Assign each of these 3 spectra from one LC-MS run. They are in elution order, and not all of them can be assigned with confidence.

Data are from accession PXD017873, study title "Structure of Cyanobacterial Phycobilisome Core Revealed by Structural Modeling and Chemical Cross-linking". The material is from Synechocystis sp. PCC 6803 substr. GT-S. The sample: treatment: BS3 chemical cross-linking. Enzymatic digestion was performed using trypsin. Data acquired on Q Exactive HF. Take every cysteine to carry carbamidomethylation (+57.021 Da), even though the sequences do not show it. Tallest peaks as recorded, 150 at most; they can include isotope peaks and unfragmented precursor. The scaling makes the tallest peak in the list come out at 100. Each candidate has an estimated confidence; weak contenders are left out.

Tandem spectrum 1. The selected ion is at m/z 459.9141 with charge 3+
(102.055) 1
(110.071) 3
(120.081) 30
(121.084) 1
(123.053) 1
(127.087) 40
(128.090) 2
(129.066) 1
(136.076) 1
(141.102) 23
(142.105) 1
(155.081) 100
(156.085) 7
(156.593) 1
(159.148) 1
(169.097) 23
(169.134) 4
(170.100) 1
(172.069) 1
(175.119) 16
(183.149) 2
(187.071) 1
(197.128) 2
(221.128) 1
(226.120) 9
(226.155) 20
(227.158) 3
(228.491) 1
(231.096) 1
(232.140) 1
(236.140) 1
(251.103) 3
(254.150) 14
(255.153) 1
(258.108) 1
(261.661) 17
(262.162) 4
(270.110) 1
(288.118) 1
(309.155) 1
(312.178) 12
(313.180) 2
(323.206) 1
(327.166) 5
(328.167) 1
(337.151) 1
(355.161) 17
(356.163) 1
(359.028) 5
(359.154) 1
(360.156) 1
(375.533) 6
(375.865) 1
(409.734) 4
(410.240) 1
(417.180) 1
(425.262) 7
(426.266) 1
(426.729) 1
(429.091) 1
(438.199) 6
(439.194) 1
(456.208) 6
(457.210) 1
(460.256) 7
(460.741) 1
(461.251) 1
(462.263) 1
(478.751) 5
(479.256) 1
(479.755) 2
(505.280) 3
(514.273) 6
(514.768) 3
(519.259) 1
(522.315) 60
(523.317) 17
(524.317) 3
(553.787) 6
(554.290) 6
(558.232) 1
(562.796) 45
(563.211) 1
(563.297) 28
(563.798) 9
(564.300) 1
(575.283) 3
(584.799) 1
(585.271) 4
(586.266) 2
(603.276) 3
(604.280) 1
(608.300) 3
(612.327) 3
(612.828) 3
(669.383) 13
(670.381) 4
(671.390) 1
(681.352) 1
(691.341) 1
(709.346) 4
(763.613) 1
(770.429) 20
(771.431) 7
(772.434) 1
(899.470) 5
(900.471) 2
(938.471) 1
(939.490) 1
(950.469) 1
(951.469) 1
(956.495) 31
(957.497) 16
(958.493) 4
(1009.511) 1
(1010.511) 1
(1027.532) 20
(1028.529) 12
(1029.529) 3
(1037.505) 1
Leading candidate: GPVPAGETFPIHR [confident, 99%]
Peak assignments: 102.055: imm E | 110.071: imm H | 120.081: imm F | 121.084: imm F 13C | 127.087: a2 | 128.090: a2 13C | 129.066: int AG | 141.102: int PA-28 | 142.105: int PA-28 13C | 155.081: b2 | 156.085: b2 13C | 156.593: y2^2 | 169.097: int PA | 169.134: int PV-28 | 170.100: int PA 13C | 175.119: y1 | 187.071: int GE | 197.128: int PV | 226.120: int PAG | 226.155: a3 | 227.158: a3 13C | 231.096: int ET | 236.140: b3-18 | 254.150: b3 | 255.153: b3 13C | 258.108: int AGE | 261.661: y4^2 | 262.162: y4^2 13C | 270.110: int GET-18 | 288.118: int GET | 312.178: y2 | 313.180: y2 13C | 355.161: int PAGE | 356.163: int PAGE 13C | 359.154: int AGET | 375.533: y10^3 | 375.865: y10^3 13C | 425.262: y3 | 426.266: y3 13C | 456.208: int PAGET | 457.210: int PAGET 13C | 478.751: y8^2 | 479.256: y8^2 13C | 514.273: y9^2 | 522.315: y4 | 523.317: y4 13C | 524.317: y4 13C2 | 553.787: y10-18^2 | 554.290: y10-18^2 13C | 562.796: y10^2 | 563.297: y10^2 13C | 563.798: y10^2 13C2 | 564.300: y10^2 13C3 | 603.276: int PAGETF | 604.280: int PAGETF 13C | 608.300: b7 | 612.327: y11^2 | 612.828: y11^2 13C | 669.383: y5 | 670.381: y5 13C | 671.390: y5 13C2 | 681.352: a8 | 691.341: b8-18 | 709.346: b8 | 770.429: y6 | 771.431: y6 13C | 772.434: y6 13C2 | 899.470: y7 | 900.471: y7 13C | 956.495: y8 | 957.497: y8 13C | 958.493: y8 13C2 | 1027.532: y9 | 1028.529: y9 13C | 1029.529: y9 13C2

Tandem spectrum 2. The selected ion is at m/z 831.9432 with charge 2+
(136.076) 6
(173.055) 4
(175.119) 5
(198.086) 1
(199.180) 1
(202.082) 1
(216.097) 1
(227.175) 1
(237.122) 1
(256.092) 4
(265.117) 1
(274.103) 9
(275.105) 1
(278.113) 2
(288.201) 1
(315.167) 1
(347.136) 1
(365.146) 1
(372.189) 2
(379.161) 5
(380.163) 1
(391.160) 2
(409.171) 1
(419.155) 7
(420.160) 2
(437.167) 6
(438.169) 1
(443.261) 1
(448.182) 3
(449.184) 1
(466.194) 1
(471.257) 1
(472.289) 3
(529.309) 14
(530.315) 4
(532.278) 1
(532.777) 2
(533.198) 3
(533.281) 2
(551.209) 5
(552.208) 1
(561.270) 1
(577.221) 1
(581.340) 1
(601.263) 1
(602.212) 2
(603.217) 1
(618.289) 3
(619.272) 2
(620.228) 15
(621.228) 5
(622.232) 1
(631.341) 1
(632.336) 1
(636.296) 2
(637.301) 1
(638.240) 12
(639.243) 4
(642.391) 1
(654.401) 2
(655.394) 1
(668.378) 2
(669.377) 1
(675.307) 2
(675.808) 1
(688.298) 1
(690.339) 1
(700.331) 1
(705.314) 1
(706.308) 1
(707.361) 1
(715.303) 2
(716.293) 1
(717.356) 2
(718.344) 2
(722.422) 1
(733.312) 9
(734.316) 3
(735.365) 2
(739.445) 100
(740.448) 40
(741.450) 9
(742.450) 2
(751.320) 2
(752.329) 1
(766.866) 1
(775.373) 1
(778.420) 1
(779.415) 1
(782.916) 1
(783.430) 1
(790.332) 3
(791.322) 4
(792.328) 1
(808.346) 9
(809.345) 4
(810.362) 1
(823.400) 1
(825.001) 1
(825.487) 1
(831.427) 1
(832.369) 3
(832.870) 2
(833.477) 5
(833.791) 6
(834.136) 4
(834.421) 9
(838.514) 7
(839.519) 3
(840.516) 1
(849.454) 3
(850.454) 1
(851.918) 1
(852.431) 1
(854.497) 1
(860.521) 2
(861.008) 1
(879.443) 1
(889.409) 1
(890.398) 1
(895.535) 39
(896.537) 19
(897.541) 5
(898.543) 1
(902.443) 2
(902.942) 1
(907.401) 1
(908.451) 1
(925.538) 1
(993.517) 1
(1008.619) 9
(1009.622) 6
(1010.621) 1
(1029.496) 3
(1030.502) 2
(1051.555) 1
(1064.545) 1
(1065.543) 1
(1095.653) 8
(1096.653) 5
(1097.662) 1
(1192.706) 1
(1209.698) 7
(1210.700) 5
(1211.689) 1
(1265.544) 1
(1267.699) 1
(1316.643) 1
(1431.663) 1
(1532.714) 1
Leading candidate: no confident match

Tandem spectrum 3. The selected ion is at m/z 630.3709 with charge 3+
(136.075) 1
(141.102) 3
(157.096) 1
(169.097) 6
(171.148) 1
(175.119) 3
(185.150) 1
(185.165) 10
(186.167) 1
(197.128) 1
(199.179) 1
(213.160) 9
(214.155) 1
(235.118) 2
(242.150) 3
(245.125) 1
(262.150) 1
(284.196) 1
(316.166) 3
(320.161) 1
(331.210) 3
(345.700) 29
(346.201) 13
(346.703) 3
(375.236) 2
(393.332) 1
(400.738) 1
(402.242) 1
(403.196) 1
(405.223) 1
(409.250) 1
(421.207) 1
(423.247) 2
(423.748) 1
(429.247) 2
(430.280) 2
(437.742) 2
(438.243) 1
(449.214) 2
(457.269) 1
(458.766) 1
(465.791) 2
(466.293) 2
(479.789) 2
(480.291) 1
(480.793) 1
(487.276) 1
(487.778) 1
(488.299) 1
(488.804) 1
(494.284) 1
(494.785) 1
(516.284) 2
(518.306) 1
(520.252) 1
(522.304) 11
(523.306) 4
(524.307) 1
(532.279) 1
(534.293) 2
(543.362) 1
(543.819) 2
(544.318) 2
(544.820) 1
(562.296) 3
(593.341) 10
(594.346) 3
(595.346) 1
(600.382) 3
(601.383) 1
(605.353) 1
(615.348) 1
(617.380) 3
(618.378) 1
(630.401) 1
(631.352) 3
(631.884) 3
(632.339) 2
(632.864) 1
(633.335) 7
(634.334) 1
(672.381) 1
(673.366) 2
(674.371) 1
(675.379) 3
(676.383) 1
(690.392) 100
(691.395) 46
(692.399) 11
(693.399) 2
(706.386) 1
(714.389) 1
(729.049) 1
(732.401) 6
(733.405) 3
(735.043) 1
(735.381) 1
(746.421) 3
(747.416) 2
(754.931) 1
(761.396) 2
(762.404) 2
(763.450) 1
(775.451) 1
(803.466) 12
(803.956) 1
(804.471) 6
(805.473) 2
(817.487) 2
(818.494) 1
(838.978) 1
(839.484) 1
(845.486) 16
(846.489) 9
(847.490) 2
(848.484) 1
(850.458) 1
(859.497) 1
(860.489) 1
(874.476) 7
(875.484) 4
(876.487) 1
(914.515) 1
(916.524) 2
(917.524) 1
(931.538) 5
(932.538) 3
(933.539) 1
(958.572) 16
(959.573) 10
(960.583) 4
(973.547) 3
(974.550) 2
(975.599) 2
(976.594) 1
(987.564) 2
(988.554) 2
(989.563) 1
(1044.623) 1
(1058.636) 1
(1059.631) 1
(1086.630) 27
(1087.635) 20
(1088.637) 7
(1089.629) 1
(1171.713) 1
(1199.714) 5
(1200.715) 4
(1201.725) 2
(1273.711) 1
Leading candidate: not identified